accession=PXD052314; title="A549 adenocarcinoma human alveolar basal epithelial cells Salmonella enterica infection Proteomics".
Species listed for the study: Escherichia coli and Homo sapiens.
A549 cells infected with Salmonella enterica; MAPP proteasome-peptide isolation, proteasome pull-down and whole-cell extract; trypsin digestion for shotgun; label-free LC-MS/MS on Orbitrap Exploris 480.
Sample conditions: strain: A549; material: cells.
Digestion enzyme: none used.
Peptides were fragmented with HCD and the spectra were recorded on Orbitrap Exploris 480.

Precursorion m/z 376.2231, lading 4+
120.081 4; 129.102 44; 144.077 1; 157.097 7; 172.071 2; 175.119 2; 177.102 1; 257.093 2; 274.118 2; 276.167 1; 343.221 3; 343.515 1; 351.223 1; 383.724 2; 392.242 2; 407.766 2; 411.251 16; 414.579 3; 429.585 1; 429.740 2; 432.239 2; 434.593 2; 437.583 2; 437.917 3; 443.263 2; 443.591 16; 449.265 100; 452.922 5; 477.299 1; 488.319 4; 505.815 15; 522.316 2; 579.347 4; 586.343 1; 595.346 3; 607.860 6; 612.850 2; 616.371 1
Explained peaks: Imm-F = 120.08, a2 = 129.10, int(NG-CO) = 144.08, b2 = 157.10, int(NG) = 172.07, y1 = 175.12, y2 = 276.17, y9(3+) = 343.22, y6(2+) = 351.22, y10(3+) = 392.24, y7(2+) = 407.77, y11(3+) = 411.25, y12(3+) = 449.27, y8-NH3(2+) = 477.30, y4 = 488.32, y9-NH3(2+) = 505.82, y10-NH3(2+) = 579.35, y11-NH3(2+) = 607.86, y11(2+) = 616.37
What it could be:
1. GVNGFGRIGRLVTR: 99%
Calculated monoisotopic mass: 1500.8637 Da
Precursor error: -0.3 ppm
Bond coverage: 9 of 13
Protein match: Glyceraldehyde-3-phosphate dehydrogenase (GAPDH, P04406)
Protein's organism: Homo sapiens
Measured neutral mass: 1500.863 Da
Residues the ladder does not order: G1-V2, G6-R7, G9-R10, L11-V12